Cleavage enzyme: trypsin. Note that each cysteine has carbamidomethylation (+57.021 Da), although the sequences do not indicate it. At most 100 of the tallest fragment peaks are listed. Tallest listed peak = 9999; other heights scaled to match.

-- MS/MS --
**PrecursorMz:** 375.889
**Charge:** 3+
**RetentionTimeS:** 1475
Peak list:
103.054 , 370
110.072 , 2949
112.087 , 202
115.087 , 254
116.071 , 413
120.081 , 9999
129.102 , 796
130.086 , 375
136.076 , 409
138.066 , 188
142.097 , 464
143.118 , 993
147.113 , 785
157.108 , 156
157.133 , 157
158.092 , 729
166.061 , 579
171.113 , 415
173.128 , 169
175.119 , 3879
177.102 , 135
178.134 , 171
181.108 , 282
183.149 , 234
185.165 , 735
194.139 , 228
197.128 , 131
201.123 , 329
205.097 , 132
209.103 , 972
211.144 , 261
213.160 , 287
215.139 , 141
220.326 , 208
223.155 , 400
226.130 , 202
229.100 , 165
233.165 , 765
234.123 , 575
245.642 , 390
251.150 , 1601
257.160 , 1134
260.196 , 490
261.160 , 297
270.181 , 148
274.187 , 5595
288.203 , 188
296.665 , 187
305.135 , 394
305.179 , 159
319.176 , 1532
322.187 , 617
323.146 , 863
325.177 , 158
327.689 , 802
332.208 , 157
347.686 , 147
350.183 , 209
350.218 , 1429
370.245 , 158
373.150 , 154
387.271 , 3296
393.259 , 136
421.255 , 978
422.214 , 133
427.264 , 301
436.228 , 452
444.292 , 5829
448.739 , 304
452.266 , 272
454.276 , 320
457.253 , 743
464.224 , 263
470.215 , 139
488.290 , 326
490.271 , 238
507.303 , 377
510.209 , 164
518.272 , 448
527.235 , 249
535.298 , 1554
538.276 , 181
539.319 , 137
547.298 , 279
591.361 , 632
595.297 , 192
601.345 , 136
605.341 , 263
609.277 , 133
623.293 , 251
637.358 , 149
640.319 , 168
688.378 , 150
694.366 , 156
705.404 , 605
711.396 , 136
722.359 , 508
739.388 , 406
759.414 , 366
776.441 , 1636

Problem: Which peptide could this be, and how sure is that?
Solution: VLHANFGIVR (near certain)

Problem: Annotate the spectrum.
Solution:
| m/z | ion |
|---|---|
| 110.072 | immonium H |
| 112.087 | immonium R-NH3 |
| 120.081 | immonium F |
| 143.118 | internal GI-CO |
| 157.108 | y1-H2O+ |
| 158.092 | y1-NH3+ |
| 171.113 | internal GI |
| 175.119 | y1+ |
| 177.102 | internal FG-CO |
| 181.108 | internal HA-CO |
| 185.165 | a2+ |
| 194.139 | y3++ |
| 205.097 | internal FG |
| 209.103 | internal HA |
| 213.160 | b2+ |
| 223.155 | internal LH-CO |
| 251.150 | internal LH |
| 257.160 | y2-NH3+ |
| 270.181 | internal GIV |
| 274.187 | y2+ |
| 322.187 | internal LHA |
| 323.146 | internal HAN |
| 332.208 | b3-H2O+ |
| 350.218 | b3+ |
| 370.245 | y3-NH3+ |
| 387.271 | y3+ |
| 393.259 | a4+ |
| 421.255 | b4+ |
| 427.264 | y4-NH3+ |
| 436.228 | internal LHAN |
| 444.292 | y4+ |
| 448.739 | y8-NH3++ |
| 457.253 | y8++ |
| 470.215 | internal HANF |
| 507.303 | a5+ |
| 518.272 | b5-NH3+ |
| 535.298 | b5+ |
| 591.361 | y5+ |
| 688.378 | y6-NH3+ |
| 705.404 | y6+ |
| 711.396 | a7+ |
| 722.359 | b7-NH3+ |
| 739.388 | b7+ |
| 759.414 | y7-NH3+ |
| 776.441 | y7+ |

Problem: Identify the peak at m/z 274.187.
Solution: m/z 274.187 is assigned as y2+, that is, the last 2 residues (VR), charge 1+.